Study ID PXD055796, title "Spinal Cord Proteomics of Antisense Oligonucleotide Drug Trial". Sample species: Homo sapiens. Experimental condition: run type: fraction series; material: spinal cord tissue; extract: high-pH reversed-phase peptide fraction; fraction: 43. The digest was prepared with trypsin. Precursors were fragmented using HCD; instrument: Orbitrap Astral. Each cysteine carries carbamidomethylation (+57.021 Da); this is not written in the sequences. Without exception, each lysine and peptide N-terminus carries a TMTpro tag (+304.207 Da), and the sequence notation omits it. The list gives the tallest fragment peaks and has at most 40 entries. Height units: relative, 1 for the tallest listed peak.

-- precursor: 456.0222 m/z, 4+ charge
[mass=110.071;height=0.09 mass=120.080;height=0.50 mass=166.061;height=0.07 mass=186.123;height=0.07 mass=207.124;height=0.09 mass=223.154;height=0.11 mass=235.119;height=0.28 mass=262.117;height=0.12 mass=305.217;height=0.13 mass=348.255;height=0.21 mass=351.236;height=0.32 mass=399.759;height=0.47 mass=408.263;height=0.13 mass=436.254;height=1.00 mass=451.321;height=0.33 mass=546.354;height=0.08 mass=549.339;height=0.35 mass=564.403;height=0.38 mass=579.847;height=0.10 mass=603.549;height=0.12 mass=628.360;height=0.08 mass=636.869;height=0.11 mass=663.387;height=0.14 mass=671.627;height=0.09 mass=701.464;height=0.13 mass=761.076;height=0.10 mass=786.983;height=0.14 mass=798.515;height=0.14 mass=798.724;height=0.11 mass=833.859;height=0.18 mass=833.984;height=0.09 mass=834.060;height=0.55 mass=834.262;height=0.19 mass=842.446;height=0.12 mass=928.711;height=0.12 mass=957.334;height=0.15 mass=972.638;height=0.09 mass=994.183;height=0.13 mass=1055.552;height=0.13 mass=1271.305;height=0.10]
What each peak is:
  451.321 y1 +K
  564.403 y2 +I
  701.464 y3 +H
  351.236 y3^2+
  798.515 y4 +P
  399.759 y4^2+
  579.847 y7^2+ +FNV
  636.869 y8^2+ +N
  436.254 b1 +M
  549.339 b2 +L
  663.387 b3 +N
  628.360 y8-NH3^2+
  408.263 a1
  207.124 internal-PH-CO
  235.119 internal-PH
  262.117 internal-NF
  110.071 immonium H
  120.080 immonium F
  305.217 cleaved tag
Possible sequences:
1. MLNFNVPHIK: 99%
Modified residues: only the fixed ones; Elemental formula: C72[13C]14H139N17[15N]4O19S; Theoretical neutral mass: 1820.0628 Da; Mass error: -1.7 ppm; Intensity explained: 63%; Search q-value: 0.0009; Source protein: Sec1 family domain-containing protein 1 (SCFD1, Q8WVM8); Position in protein: 26-35; Protein's organism: Homo sapiens; Order taken from the database: F4-V6